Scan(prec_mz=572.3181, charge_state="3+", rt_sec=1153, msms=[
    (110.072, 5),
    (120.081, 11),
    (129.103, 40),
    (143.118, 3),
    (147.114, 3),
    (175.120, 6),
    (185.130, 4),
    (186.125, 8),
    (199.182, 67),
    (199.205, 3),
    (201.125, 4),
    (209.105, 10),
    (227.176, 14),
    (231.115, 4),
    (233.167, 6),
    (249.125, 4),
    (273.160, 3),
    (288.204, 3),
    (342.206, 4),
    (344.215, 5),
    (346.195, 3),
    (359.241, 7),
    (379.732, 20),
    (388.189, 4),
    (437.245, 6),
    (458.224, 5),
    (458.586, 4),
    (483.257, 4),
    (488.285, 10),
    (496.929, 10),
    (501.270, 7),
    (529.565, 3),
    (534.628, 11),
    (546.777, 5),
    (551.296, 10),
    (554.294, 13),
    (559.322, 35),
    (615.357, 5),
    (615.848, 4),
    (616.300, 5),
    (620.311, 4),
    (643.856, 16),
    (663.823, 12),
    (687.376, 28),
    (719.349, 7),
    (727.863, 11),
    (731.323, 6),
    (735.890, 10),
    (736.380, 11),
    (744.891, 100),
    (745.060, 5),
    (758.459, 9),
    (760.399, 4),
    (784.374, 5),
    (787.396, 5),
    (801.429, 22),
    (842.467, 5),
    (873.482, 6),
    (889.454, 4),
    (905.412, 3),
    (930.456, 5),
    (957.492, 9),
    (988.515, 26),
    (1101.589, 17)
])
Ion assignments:
175.120: y1
185.130: int(LA)
186.125: int(GK)
199.182: a2
227.176: b2
342.206: b3
344.215: y6 2+
359.241: y3
379.732: y7 2+
437.245: y8 2+
458.586: y13 3+
488.285: y4
496.929: y14 3+
534.628: y15 3+
551.296: y10 2+
559.322: y5
615.357: y11 2+
643.856: y12 2+
687.376: y13 2+
735.890: y14-H2O 2+
736.380: y14-NH3 2+
744.891: y14 2+
758.459: y7
801.429: y15 2+
842.467: b8
873.482: y8
957.492: b9
988.515: y9
1101.589: y10
Sequence: LIDSGKIDDAKAELAR
Estimated confidence: firm, 99%
Runners-up: none
Modified residues: none
Calculated monoisotopic mass: 1713.9261 Da
Mass error: +3.7 ppm
Backbone bonds with an ion: 14 of 15
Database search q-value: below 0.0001
Protein: Heat resistance protein YfdX1 (C3Y92_06055, A0A4P6HIE6)
Measured neutral mass: 1713.932 Da
Order not shown by the fragments: L14-A15

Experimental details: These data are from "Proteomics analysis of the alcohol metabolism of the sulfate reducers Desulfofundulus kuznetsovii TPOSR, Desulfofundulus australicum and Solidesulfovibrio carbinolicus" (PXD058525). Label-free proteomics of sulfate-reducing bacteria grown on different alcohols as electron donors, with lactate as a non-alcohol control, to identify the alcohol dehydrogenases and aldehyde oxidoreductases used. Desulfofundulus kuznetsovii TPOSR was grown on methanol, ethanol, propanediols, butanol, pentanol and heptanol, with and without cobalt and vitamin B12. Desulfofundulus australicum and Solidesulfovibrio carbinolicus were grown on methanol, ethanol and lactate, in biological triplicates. Sample conditions: material: cells; genotype: wild type; treatment: electron donor: ethanol; dose: 20 mM; medium: sulfate basal medium with cobalt and vitamin B12; time: mid-exponential phase. Digestion enzyme: trypsin. The mass spectrometer used was Orbitrap Exploris 480, with HCD as the fragmentation method.